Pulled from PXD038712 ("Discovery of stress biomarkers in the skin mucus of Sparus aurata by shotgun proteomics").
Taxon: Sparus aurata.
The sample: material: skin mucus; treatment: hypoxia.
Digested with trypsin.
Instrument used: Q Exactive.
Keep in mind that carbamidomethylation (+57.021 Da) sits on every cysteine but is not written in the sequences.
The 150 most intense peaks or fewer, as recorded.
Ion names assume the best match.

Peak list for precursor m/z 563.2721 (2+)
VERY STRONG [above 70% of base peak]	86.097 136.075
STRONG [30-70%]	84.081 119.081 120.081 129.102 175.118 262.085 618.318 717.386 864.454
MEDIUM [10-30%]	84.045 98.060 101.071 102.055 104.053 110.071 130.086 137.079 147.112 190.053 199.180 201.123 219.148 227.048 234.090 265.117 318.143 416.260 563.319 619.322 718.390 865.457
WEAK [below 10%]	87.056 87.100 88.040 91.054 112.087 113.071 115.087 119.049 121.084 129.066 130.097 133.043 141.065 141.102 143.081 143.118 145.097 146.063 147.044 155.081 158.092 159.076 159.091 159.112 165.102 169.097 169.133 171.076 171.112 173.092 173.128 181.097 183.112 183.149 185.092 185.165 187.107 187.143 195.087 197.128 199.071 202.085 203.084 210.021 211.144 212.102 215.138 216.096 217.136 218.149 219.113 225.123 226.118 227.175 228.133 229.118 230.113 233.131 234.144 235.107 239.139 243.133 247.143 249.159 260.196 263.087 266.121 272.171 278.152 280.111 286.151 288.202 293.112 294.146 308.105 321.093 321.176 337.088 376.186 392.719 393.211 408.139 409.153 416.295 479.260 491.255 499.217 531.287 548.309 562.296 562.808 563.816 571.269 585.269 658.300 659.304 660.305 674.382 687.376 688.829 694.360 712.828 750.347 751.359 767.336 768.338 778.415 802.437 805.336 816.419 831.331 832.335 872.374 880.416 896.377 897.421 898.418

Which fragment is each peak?
y1+ (175.118) | y3+ (416.260) | y4+ (531.287) | y5+ (618.318) | y6+ (717.386) | y7+ (864.454) | b2+ (262.085) | b3+ (409.153) | y1-NH3+ (158.092) | y2-NH3+ (286.151) | a2+ (234.090) | imm Q-NH3 (84.045) | imm L/I (86.097) | imm D (88.040) | imm Q (101.071) | imm R-NH3 (112.087) | imm F (120.081) | imm C(cam) (133.043) | imm L/I 13C (87.100) | imm F 13C (121.084) | b2+ 13C (263.087) | y5+ 13C (619.322) | y6+ 13C (718.390) | y7+ 13C (865.457)

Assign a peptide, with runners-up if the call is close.
TCFVSDLQR
Conf.: 99%
Could also be: none found

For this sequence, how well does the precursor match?
Error in ppm: +1.1 (calculated m/z 563.2715).

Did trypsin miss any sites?
No site was missed.

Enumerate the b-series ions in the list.
b2 and b3.